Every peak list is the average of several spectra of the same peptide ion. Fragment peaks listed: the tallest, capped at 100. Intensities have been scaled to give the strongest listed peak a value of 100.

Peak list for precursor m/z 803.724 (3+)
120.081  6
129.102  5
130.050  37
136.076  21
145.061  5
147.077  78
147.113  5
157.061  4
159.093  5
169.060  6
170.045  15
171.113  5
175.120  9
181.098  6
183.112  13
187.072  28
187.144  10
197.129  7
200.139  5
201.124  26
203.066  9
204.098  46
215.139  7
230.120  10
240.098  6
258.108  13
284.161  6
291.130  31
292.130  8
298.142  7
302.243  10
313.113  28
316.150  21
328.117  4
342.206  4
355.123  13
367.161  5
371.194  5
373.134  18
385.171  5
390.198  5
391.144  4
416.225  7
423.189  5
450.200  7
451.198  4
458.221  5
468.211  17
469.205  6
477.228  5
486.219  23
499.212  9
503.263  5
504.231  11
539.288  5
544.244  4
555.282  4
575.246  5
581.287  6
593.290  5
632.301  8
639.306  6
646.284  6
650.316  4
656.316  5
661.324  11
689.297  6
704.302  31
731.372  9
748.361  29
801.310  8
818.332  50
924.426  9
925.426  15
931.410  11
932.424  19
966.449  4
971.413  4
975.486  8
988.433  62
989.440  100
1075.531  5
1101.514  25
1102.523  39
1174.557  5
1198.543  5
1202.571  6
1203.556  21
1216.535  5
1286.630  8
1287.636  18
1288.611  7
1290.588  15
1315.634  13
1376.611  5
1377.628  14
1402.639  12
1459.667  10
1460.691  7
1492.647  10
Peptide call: PTFSAGAVYIDPDVN[+0.9840]ISGTSPSGR, 90%
Chemical formula: C105H161N27O38
Theoretical neutral mass: 2408.1496 Da
Intensity explained: 12%
Bond coverage: 11 of 23
Protein's organism: Escherichia coli
Stretches of unproven order: P1-A5, G6-A7, Y9-I10, P12-D13, V14-I16, G18-T19, P21-G23
Peak labels: y1 +R = 175.120; y4 +PSG = 416.225; y5 +S = 503.263; y7 +GT = 661.324; y8 +S = 748.361; y11 +VN[+0.9840]I = 1075.531; y13 +PD = 1287.636; y14 +D = 1402.639; b5 = 504.231; b7 +GA = 632.301; b8 +V = 731.372; b2-H2O = 181.098; a2 = 171.113; F immonium = 120.081; Y immonium = 136.076

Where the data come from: Sample origin: Escherichia coli. Fragmentation type: HCD.